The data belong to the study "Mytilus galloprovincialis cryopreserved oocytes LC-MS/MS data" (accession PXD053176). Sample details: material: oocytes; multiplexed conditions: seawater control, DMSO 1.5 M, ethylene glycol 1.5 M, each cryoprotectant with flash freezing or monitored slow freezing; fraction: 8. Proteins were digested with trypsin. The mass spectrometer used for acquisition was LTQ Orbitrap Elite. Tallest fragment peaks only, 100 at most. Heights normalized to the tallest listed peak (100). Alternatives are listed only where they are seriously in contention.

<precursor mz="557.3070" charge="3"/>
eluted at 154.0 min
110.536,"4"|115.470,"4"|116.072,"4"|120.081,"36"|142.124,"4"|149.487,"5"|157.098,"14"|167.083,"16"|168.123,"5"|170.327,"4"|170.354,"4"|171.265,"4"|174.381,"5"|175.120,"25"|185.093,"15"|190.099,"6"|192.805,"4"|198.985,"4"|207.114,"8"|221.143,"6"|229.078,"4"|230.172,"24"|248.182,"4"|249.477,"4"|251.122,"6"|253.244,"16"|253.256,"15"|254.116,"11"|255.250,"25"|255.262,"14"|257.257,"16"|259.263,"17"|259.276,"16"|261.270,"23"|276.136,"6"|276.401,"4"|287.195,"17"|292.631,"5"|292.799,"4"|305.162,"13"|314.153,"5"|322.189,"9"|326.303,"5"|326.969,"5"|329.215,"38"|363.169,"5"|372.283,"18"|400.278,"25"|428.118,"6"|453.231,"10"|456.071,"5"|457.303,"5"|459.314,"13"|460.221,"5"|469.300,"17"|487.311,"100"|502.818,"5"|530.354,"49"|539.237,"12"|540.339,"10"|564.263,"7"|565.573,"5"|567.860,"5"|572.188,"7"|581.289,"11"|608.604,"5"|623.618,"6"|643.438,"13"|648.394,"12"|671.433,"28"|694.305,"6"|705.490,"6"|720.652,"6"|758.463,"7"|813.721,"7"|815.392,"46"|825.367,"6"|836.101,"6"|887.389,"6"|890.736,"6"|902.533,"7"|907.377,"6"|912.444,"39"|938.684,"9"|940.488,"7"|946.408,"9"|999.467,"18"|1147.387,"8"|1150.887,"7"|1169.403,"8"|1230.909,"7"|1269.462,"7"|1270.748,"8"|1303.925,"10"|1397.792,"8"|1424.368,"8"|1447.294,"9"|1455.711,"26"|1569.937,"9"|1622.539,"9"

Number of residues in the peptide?
13 amino acid residues.

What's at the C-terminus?
Arginine (R)

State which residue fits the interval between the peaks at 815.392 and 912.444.
A residue mass of 97.053, that of proline (P), matches the observed gap of 97.052.

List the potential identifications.
[TMT6plex]-GLSAISPSFQMFR [almost certain, 99%]

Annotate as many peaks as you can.
120.08 immonium F
175.12 y1
230.17 tag ion
287.20 b1
305.16 y2-NH3
322.19 y2
363.17 internal-SFQ
372.28 a2
400.28 b2
453.23 y3
459.31 a3
460.22 internal-PSFQ
469.30 b3-H2O
487.31 b3
540.34 b4-H2O
564.26 y4-NH3
581.29 y4
643.44 a5
671.43 b5
758.46 b6
815.39 y6
912.44 y7